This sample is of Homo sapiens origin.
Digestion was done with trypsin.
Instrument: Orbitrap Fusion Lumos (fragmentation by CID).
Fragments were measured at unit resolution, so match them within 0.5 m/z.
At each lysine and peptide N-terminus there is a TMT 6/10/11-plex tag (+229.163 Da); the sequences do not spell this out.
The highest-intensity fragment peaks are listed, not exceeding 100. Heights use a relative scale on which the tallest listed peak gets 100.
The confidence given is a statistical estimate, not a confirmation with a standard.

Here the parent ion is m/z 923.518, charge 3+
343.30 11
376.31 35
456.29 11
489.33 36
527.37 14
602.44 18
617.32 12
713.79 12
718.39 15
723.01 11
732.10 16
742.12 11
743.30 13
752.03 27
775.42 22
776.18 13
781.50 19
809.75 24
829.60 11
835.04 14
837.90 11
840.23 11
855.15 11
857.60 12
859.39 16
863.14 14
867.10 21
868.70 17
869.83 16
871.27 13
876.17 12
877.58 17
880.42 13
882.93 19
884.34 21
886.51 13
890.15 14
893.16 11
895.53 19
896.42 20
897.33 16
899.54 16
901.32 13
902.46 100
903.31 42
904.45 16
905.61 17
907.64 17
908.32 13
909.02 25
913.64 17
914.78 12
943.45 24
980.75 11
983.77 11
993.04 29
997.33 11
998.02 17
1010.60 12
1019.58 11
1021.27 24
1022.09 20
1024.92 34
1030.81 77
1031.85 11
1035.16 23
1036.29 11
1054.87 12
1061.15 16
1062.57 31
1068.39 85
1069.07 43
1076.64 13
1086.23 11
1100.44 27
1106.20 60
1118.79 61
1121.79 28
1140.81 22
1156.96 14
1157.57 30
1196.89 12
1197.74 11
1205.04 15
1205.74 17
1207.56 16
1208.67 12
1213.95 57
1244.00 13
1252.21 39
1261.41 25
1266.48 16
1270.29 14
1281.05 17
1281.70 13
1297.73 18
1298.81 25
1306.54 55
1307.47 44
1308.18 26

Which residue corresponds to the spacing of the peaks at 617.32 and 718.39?
Here the gap is 101.07, a match for threonine (T) with its residue mass of 101.05.

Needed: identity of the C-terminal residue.
K, lysine.

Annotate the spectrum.
ion	m/z
y1	376.31
y2	489.33
y4	617.32
y5	718.39
y6	775.42
y10	1207.56
y11	1306.54
y15++	913.64
y18++	1086.23
y19++	1121.79
y21++	1213.95
b1	343.30
b2	456.29
b3	527.37
b7	943.45
b11++	732.10
b12++	781.50
b14++	867.10
b18++	1076.64
b20++	1140.81
b10-H2O	1281.70
y10 iso1	1208.67
y11 iso1	1307.47

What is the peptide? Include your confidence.
ILAAETDRLSYVGNNFGTGALK
Certainty: 99%
Not ruled out: none

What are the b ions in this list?
b1, b2, b3, b7, b11, b12, b14, b18 and b20.

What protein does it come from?
DNA-directed RNA polymerase I subunit RPA49 (POLR1E, Q9GZS1), residues 59 to 80.

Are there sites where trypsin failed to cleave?
Missed cleavages: 1; C-terminal to R8.